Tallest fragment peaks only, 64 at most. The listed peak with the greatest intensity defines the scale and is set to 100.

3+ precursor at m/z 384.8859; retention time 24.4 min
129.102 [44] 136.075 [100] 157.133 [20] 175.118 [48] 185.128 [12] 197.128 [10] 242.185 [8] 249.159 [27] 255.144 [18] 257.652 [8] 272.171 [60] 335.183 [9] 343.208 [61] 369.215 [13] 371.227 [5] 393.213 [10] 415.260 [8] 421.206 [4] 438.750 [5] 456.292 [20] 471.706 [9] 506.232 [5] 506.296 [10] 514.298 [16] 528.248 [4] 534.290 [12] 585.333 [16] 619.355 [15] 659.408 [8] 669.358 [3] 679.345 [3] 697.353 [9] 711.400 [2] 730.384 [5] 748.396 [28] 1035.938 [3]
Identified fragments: 136.075 imm(Y), 157.133 internal LA-CO, 175.118 y1, 185.128 internal LA, 242.185 internal LK, 249.159 a2, 255.144 y2-NH3, 272.171 y2, 343.208 y3, 371.227 internal LKE, 421.206 internal KEY, 438.750 y7++, 456.292 y4, 506.296 a4, 534.290 b4, 619.355 y5, 669.358 a5, 679.345 b5-H2O, 697.353 b5, 730.384 y6-H2O, 748.396 y6
Putative IDs:
1. YLKEYLAPR, probability 0.99
Elemental formula: C55H85N13O14 | Calculated mass: 1151.6339 Da | Backbone bonds with an ion: 7 of 8 | Order not fixed by the main ion series: Y1-L2

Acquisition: For digestion, trypsin was used. How were the spectra acquired? On Orbitrap Fusion Lumos, using HCD.